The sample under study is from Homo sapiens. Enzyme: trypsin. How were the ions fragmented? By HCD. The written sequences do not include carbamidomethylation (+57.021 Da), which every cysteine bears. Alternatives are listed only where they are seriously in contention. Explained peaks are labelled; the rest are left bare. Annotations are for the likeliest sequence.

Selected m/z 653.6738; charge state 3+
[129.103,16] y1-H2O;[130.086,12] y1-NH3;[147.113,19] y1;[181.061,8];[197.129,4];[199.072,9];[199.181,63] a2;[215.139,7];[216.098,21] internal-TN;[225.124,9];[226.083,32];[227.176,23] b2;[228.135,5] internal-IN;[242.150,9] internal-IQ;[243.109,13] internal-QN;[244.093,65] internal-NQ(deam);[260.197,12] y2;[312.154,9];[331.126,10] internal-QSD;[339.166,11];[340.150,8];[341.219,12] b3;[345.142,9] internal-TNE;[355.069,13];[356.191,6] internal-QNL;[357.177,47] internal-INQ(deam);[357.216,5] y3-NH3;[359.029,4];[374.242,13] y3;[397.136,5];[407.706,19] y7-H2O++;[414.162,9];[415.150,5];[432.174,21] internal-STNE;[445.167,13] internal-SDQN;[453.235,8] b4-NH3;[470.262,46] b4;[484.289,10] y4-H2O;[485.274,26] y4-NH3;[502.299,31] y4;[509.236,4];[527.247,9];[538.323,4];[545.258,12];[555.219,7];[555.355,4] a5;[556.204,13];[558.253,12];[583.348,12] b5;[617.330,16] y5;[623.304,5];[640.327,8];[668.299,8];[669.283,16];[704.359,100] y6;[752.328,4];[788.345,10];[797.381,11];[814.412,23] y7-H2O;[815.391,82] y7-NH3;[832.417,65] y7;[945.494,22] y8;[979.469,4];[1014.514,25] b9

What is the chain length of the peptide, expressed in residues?
Residue count: 17.

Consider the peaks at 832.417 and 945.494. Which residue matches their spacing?
The spacing of 113.077 matches leucine or isoleucine (L/I), whose residue mass is 113.084.

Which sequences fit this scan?
IINQ(deam)ISTNEIQSDQNLK
How sure: 0.95
Could also be: IIN(deam)QISTNEIQSDQNLK - 0.05
The fragments leave the site open.

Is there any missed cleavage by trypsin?
There are none.

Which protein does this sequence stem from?
Angiopoietin-related protein 2 (ANGPTL2, Q9UKU9), residues 233 to 249.

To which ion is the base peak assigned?
Ion y6 is the peak at m/z 704.359: the last 6 residues (SDQNLK), charge 1+.

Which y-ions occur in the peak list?
y1, y2, y3, y4, y5, y6, y7 and y8.